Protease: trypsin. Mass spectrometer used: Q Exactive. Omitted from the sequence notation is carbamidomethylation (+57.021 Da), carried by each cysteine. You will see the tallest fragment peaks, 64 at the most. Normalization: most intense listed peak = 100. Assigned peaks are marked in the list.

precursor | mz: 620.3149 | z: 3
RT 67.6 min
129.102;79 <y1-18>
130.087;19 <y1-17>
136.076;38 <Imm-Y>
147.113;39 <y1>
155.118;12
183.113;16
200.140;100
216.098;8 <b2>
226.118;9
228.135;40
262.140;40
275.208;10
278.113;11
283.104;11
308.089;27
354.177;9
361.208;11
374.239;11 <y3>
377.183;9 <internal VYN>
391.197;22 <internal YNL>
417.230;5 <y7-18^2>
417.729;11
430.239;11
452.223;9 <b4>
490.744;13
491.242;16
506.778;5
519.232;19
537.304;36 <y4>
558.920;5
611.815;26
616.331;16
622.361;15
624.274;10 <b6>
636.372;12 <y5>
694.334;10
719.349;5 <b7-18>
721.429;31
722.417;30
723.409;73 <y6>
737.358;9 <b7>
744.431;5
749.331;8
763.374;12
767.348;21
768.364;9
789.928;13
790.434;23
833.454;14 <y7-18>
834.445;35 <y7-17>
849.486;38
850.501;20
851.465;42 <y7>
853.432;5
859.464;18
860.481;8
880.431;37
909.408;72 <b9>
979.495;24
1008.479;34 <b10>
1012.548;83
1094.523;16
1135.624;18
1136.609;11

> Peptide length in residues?
Residue count: 17.

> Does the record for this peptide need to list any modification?
Yes, it is modified: deamidation on N5.

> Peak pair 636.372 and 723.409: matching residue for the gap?
Spacing 87.037 -> serine (S), residue mass 87.032.

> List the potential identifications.
1. TNVHN(deam)GIDGVQSVYNLK | probable, 95%